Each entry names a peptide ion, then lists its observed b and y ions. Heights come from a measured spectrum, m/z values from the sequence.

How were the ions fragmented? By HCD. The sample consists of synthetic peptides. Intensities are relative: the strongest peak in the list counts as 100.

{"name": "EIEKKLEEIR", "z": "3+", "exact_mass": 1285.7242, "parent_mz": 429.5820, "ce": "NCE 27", "data": [[175.119,21,"y1"],[243.134,17,"b2"],[288.203,61,"y2"],[330.190,12,"y5^2"],[371.229,3,"b6^2"],[394.237,34,"y6^2"],[417.246,71,"y3"],[458.285,87,"y7^2"],[500.271,4,"b4"],[522.806,100,"y8^2"],[546.288,97,"y4"],[556.814,4,"b9^2"],[579.348,23,"y9^2"],[628.366,8,"b5"],[659.372,57,"y5"],[787.467,33,"y6"]]}

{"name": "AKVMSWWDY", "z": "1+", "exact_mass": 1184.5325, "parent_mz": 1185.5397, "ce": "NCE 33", "data": [[200.139,79,"b2"],[299.208,99,"b3"],[430.248,52,"b4"],[483.187,60,"y3"],[517.280,62,"b5"],[669.267,17,"y4"],[703.360,100,"b6"],[889.439,48,"b7"],[1004.466,76,"b8"]]}

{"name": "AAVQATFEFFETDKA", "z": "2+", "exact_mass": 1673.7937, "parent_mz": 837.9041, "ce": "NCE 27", "data": [[143.081,31,"b2"],[218.150,13,"y2"],[242.150,9,"b3"],[434.225,26,"y4"],[441.246,12,"b5"],[542.293,14,"b6"],[563.267,20,"y5"],[710.336,34,"y6"],[793.380,12,"b14^2"],[857.404,42,"y7"],[986.447,46,"y8"],[1133.515,62,"y9"],[1234.563,100,"y10"]]}

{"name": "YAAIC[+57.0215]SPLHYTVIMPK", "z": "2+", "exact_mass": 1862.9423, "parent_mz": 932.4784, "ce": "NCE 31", "data": [[147.113,10,"y1"],[235.108,52,"b2"],[244.166,100,"y2"],[306.145,89,"b3"],[375.206,32,"y3"],[815.428,11,"y14^2"],[988.528,13,"y8"],[1013.487,15,"b9"],[1176.551,12,"b10"],[1198.665,24,"y10"],[1285.697,29,"y11"],[1376.667,20,"b12"],[1445.728,35,"y12"],[1489.751,27,"b13"],[1620.791,16,"b14"]]}

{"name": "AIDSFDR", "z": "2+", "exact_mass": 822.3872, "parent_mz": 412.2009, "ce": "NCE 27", "data": [[175.119,10,"y1"],[185.128,16,"b2"],[262.627,1,"y4^2"],[290.146,2,"y2"],[300.155,2,"b3"],[320.140,1,"y5^2"],[376.682,1,"y6^2"],[387.187,1,"b4"],[437.214,4,"y3"],[524.246,25,"y4"],[639.273,100,"y5"],[752.357,2,"y6"]]}

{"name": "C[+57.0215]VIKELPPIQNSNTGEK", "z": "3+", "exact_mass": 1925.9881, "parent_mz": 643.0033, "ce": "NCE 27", "data": [[147.113,13,"y1"],[260.106,30,"b2"],[333.177,4,"y3"],[372.210,4,"b6^2"],[373.190,4,"b3"],[420.736,74,"b7^2"],[439.204,5,"y8^2"],[469.262,89,"b8^2"],[501.285,4,"b4"],[525.804,11,"b9^2"],[544.273,6,"y10^2"],[548.267,12,"y5"],[592.799,98,"y11^2"],[630.328,12,"b5"],[635.299,32,"y6"],[743.412,73,"b6"],[749.342,79,"y7"],[840.465,16,"b7"],[877.401,100,"y8"],[990.485,24,"y9"],[1050.602,24,"b9"],[1087.538,31,"y10"]]}

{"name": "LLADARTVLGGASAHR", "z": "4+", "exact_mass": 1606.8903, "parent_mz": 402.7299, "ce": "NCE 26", "data": [[156.593,2,"y2^2"],[175.119,12,"y1"],[192.111,2,"y3^2"],[227.175,27,"b2"],[235.627,21,"y4^2"],[271.146,13,"y5^2"],[299.656,19,"y6^2"],[312.178,15,"y2"],[328.167,30,"y7^2"],[383.215,26,"y3"],[384.709,18,"y8^2"],[399.227,13,"y12^3"],[437.569,4,"y13^3"],[461.248,37,"y14^3"],[470.247,61,"y4"],[498.943,8,"y15^3"],[655.327,100,"y7"],[655.850,58,"y13^2"],[691.368,37,"y14^2"],[768.411,15,"y8"],[840.494,6,"b8"]]}

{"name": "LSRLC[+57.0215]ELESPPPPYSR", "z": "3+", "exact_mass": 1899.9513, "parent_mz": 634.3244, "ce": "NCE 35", "data": [[175.119,89,"y1"],[201.123,30,"b2"],[310.164,38,"y5^2"],[358.690,59,"y6^2"],[380.195,19,"b6^2"],[407.216,48,"y7^2"],[522.267,29,"y4"],[593.300,16,"b10^2"],[619.320,80,"y5"],[716.373,100,"y6"],[759.382,53,"b6"],[813.425,46,"y7"],[872.466,24,"b7"],[900.457,24,"y8"],[1001.508,32,"b8"],[1088.541,16,"b9"]]}

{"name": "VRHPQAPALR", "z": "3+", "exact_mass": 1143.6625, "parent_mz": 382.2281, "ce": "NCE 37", "data": [[175.119,78,"y1"],[228.650,18,"y4^2"],[256.177,96,"b2"],[288.203,11,"y2"],[309.677,23,"b5^2"],[359.240,29,"y3"],[393.236,87,"b3"],[456.293,100,"y4"],[490.288,3,"b4"],[527.330,74,"y5"],[618.347,5,"b5"],[655.389,29,"y6"],[689.384,3,"b6"],[752.441,8,"y7"]]}

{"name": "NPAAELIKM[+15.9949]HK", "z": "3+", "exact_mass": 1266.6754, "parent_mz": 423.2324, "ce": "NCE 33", "data": [[147.113,85,"y1"],[212.103,25,"b2"],[280.155,15,"y4^2"],[283.140,7,"b3"],[284.172,40,"y2"],[336.697,35,"y5^2"],[354.177,7,"b4"],[393.239,86,"y6^2"],[431.207,64,"y3"],[457.760,67,"y7^2"],[493.279,76,"y8^2"],[528.797,91,"y9^2"],[559.302,100,"y4"],[561.292,11,"b10^2"],[577.324,35,"y10^2"],[672.386,48,"y5"],[785.470,22,"y6"],[914.513,15,"y7"],[985.550,7,"y8"]]}

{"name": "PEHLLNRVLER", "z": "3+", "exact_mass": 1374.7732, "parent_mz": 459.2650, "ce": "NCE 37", "data": [[175.119,70,"y1"],[227.103,11,"b2"],[304.162,7,"y2"],[336.711,3,"y5^2"],[364.162,9,"b3"],[393.733,8,"y6^2"],[417.246,14,"y3"],[430.741,1,"b7^2"],[450.275,61,"y7^2"],[477.246,2,"b4"],[506.817,100,"y8^2"],[516.314,16,"y4"],[575.346,84,"y9^2"],[590.330,1,"b5"],[639.867,59,"y10^2"],[786.458,1,"y6"],[899.542,2,"y7"],[1012.626,1,"y8"]]}